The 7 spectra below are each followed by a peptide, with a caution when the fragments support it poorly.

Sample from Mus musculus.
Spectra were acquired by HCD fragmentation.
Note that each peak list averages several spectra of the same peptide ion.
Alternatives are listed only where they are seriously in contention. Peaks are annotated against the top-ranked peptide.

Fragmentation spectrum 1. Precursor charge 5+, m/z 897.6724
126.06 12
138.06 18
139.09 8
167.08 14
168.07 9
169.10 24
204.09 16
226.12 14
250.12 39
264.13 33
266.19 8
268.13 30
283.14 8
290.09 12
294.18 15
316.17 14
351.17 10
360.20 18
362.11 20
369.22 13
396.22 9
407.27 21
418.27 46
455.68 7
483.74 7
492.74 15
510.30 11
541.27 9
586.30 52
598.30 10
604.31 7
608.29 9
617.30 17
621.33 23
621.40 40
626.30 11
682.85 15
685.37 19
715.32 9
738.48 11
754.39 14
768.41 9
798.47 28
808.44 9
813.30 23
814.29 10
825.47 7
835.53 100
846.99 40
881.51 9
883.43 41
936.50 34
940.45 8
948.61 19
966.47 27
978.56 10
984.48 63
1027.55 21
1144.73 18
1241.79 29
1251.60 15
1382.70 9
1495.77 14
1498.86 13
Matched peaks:
835.53: y6
984.48: b8
586.30: b4
418.27: y6 2+
883.43: b7
621.40: y10 2+
846.99: y14 2+
1241.79: y10
798.47: y13 2+
966.47: b8-H2O
169.10: internal-PA
407.27: internal-PPVI
1027.55: y17 2+
362.11: internal-PPS(+79.97)
948.61: y7
685.37: y17 3+
1144.73: y9
360.20: b2
1251.60: b11-H2O
294.18: internal-PPV
316.17: internal-PAF
1495.77: b13
754.39: b6
226.12: internal-QP
369.22: y3
1498.86: y12
738.48: y5
978.56: y17-H3PO4 2+
598.30: internal-PAFPQG
1382.70: b12
396.22: internal-QGPL
541.27: internal-PAFPQ
881.51: y15-H3PO4 2+
283.14: internal-PQG
Call: (+144.10)-SQPEPAETPSTLLPAFPQGPLQPPS(+79.97)PPPC(+57.02)PPVIPPK(+144.10)PPR
Reliability: 0.90
Molecular formula: C198[13C]6H320N49[15N]2O58PS
Explained intensity: 65%
Source protein: Arf-GAP with Rho-GAP domain, ANK repeat and PH domain-containing protein 1 (Arap1, Q4LDD4)

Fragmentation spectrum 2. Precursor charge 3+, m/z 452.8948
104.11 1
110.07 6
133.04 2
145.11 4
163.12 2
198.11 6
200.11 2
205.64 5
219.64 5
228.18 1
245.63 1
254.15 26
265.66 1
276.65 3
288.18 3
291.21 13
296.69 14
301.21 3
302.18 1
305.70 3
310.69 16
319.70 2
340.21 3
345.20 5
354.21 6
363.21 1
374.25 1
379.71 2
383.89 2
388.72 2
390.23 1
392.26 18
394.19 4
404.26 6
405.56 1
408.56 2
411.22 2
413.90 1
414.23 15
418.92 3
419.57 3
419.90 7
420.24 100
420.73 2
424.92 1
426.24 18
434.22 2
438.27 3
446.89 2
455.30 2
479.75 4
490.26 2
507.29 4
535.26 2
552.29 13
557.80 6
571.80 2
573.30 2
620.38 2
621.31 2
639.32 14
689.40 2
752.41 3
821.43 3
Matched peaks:
420.24: parent-H3PO4 3+
254.15: b3-H3PO4 2+
392.26: y2
310.69: b4-H3PO4 2+
639.32: y4
291.21: y1
552.29: y3
110.07: immonium H
354.21: b5-H3PO4 2+
219.64: b2 2+
145.11: cleaved tag
394.19: b5-H2O 2+
507.29: b3-H3PO4
479.75: y7-H3PO4 2+
821.43: y6-H3PO4
752.41: y5
276.65: y3 2+
301.21: b1
438.27: b2
621.31: y4-H2O
434.22: b6-H3PO4 2+
133.04: immonium C(cam)
535.26: y3-NH3
446.89: parent-H2O 3+
411.22: y6-H3PO4 2+
620.38: b4-H3PO4
374.25: y2-H2O
Call: (+144.10)-RHS(+79.97)LSC(+57.02)TK(+144.10)
Reliability: 0.99
Molecular formula: C47[13C]6H94N17[15N]2O18PS
Explained intensity: 65%
Source protein: Huntingtin (Htt, P42859)

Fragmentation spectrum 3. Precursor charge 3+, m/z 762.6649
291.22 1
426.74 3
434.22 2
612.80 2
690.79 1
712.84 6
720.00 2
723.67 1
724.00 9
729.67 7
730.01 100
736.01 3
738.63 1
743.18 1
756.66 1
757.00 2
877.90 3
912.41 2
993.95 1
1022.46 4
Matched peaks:
730.01: parent-H3PO4 3+
712.84: y10 2+
426.74: y5 2+
877.90: y13 2+
434.22: b3-H3PO4
757.00: parent-NH3 3+
612.80: y8 2+
912.41: y14-H3PO4 2+
291.22: y1
993.95: y15-H3PO4 2+
756.66: parent-H2O 3+
Call: (+144.10)-GYS(+79.97)SQDAEEQDREFEK(+144.10)
Reliability: 0.85
Alternatives: (+144.10)-GYSS(+79.97)QDAEEQDREFEK(+144.10) 0.05
Molecular formula: C87[13C]6H141N24[15N]2O39P
Explained intensity: 80%
Source protein: 182 kDa tankyrase-1-binding protein (Tnks1bp1, P58871)

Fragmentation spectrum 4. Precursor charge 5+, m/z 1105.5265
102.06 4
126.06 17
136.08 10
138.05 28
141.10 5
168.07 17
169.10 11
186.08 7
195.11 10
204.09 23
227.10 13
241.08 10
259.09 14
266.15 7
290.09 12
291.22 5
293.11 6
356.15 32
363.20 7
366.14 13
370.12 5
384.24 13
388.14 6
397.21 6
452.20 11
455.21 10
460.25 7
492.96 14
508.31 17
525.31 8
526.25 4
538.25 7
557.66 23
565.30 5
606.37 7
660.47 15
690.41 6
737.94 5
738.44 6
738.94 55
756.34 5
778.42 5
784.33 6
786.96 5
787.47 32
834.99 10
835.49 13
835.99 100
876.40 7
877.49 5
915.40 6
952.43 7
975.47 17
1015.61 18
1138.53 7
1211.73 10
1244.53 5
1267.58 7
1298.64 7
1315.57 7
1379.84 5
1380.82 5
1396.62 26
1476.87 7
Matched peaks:
835.99: y13 2+
738.94: y11 2+
787.47: y12 2+
356.15: internal-EEP
1396.62: b11
557.66: y13 3+
1015.61: y6
975.47: b8
508.31: y6 2+
660.47: y3
492.96: y11 3+
259.09: internal-EE
227.10: internal-EP
384.24: b3-H3PO4
169.10: internal-PA
136.08: immonium Y
1211.73: y8
455.21: internal-PEEV
195.11: internal-PP
241.08: internal-EE-H2O
525.31: y12 3+
1267.58: b10
266.15: internal-PPA
1476.87: y11
876.40: b7
1138.53: b9
606.37: y8 2+
460.25: internal-PPPPA
363.20: internal-APPP
1298.64: b11-H3PO4
293.11: internal-YE
388.14: internal-EEE
690.41: y10 2+
397.21: internal-PAEV
877.49: b8-H3PO4
291.22: y1
141.10: internal-PA-CO
565.30: internal-PAPAVE
778.42: b7-H3PO4
370.12: internal-EEE-H2O
526.25: internal-PAVEE
102.06: immonium E
Call: (+144.10)-VAS(+79.97)PPAEVYEEPEEVTAEEEEPAPAVEEEEYEAPPPPAPVPEEPK(+144.10)K(+144.10)
Reliability: 0.90
Molecular formula: C235[13C]9H369N51[15N]3O89P
Explained intensity: 73%
Source protein: Titin (Ttn, A2ASS6)

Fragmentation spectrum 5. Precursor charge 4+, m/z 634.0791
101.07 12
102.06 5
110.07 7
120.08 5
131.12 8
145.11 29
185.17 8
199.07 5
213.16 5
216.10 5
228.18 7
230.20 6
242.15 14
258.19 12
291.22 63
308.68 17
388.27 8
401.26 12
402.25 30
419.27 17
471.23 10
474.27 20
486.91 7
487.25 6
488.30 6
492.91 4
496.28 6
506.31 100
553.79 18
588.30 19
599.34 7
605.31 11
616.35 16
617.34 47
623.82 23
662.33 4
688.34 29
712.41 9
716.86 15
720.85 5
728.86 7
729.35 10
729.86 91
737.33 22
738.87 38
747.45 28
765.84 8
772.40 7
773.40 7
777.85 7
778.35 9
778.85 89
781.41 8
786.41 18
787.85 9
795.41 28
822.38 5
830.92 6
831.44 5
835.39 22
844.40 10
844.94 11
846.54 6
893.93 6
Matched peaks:
506.31: y3
778.85: b12-H2O 2+
291.22: y1
617.34: y4-NH3
738.87: b12-H3PO4 2+
402.25: y2-NH3
688.34: b11-H3PO4 2+
145.11: cleaved tag
747.45: y5
795.41: b13-H3PO4 2+
623.82: b10-H3PO4 2+
737.33: b11 2+
835.39: b13-H2O 2+
474.27: b3
588.30: b9-H3PO4 2+
553.79: b8 2+
419.27: y2
308.68: y4-H2O 2+
616.35: y4-H2O
242.15: internal-LQ
258.19: b1
101.07: immonium Q
401.26: y2-H2O
844.94: b14-H3PO4 2+
605.31: b4
844.40: b13 2+
787.85: b12 2+
185.17: internal-LV-CO
496.28: b7 2+
230.20: a1
488.30: y3-H2O
893.93: b14 2+
213.16: internal-LV
102.06: immonium E
216.10: internal-QS
662.33: b5
Call: (+144.10)-ISEMGGK(+144.10)DS(+79.97)AETLVLQSQK(+144.10)
Reliability: 0.99
Molecular formula: C96[13C]9H182N26[15N]3O38PS
Explained intensity: 73%

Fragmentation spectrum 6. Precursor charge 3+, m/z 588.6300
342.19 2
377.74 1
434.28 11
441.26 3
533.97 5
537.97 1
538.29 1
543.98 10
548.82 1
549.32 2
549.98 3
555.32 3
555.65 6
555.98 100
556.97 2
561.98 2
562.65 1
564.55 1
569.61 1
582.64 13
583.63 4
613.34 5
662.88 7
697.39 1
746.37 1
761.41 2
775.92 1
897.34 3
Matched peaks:
555.98: parent-H3PO4 3+
582.64: parent-H2O 3+
662.88: y9 2+
613.34: y8 2+
441.26: b3-H3PO4
342.19: b2-H3PO4
697.39: y10-H3PO4 2+
746.37: y10 2+
548.82: y7 2+
Call: (+144.10)-QS(+79.97)VEK(+144.10)RINYMQ
Reliability: 0.90
Molecular formula: C67[13C]6H123N20[15N]2O24PS
Explained intensity: 69%
Source protein: Coiled-coil domain-containing protein 179 (Ccdc179, J3QM76)

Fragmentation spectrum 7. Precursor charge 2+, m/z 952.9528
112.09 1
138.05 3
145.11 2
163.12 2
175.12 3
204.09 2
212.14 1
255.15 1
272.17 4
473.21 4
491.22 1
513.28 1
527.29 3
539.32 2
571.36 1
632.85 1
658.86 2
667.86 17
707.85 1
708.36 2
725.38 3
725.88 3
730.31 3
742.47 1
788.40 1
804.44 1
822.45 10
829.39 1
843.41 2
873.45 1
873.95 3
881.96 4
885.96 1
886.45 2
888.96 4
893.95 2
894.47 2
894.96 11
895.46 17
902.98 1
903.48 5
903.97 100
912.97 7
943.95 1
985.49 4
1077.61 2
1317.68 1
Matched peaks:
903.97: parent-H3PO4 2+
667.86: y13 2+
822.45: y8
272.17: y2
473.21: b4-H3PO4
985.49: b9-H3PO4
175.12: y1
527.29: y5
730.31: b7-H3PO4
725.38: y7
539.32: y10 2+
658.86: y13-H2O 2+
1077.61: y10
708.36: y7-NH3
145.11: cleaved tag
829.39: b8-H3PO4
943.95: parent-H2O 2+
255.15: y2-NH3
112.09: immonium R-NH3
804.44: y8-H2O
788.40: y16-H3PO4 2+
1317.68: y13-NH3
Call: (+144.10)-SGS(+79.97)DAGEVRPPTPASPR
Reliability: 0.70
Alternatives: (+144.10)-S(+79.97)GSDAGEVRPPTPASPR 0.25
Source protein: Signal-induced proliferation-associated protein 1 (Sipa1, P46062)